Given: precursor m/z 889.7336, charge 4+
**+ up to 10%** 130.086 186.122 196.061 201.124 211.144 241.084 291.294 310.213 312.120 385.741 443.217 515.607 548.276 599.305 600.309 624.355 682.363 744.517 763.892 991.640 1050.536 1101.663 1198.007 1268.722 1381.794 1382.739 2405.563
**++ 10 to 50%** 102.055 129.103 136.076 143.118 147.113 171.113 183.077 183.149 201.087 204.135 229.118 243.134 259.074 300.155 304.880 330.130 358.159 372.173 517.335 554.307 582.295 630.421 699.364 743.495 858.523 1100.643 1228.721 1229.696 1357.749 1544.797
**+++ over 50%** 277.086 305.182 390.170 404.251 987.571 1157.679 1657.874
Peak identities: 147.11 = y1, 204.14 = y2, 305.18 = y3, 404.25 = y4, 517.34 = y5, 630.42 = y6, 743.50 = y7, 858.52 = y8, 987.57 = y9, 1100.64 = y10, 1157.68 = y11, 1228.72 = y12, 1357.75 = y13, 277.09 = b2, 390.17 = b3, 600.31 = b5, 699.36 = b6, 1544.80 = b13, 1657.87 = b14, 1050.54 = b18++, 129.10 = y1-H2O, 130.09 = y1-NH3, 186.12 = y2-H2O, 259.07 = b2-H2O, 582.30 = b5-H2O, 682.36 = b12-H2O++, 763.89 = b13-H2O++, 102.06 = a1, 143.12 = AV-CO internal, 171.11 = AV internal, 183.08 = EA-H2O internal, 183.15 = LP-CO internal, 201.09 = EA internal, 201.12 = VT internal, 211.14 = LP internal, 229.12 = VE internal, 243.13 = IE internal, 300.16 = EAV internal, 310.21 = PIV internal, 312.12 = EEA-H2O internal, 330.13 = EEA internal, 358.16 = IED internal, 443.22 = IEEA internal, 136.08 = imm Y
Top candidate: EM(ox)LPIVDKPTIQYIIEEAVEAGIEDIIIVTGK [high, 99%]
PTMs: oxidation on M2 | Molecular formula: C161H267N35O52S | Calculated mass: 3554.9045 Da | Intensity explained: 87% | Bonds covered: 20 of 31 | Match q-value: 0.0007 | Source protein: UTP--glucose-1-phosphate uridylyltransferase (gtaB, Q05852) | Residues: 28-59 | Precursor neutral mass: 3554.905 Da | Stretches of unproven order: E1-M2, P4-I5, D7-Y13, I15-A18

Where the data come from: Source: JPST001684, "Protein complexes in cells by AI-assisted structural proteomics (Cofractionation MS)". The specimen is from Bacillus subtilis subsp. subtilis str. 168. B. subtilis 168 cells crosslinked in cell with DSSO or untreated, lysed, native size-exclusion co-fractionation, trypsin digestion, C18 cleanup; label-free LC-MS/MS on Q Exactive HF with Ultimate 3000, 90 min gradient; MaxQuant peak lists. The sample: strain: 168. The protease here was trypsin.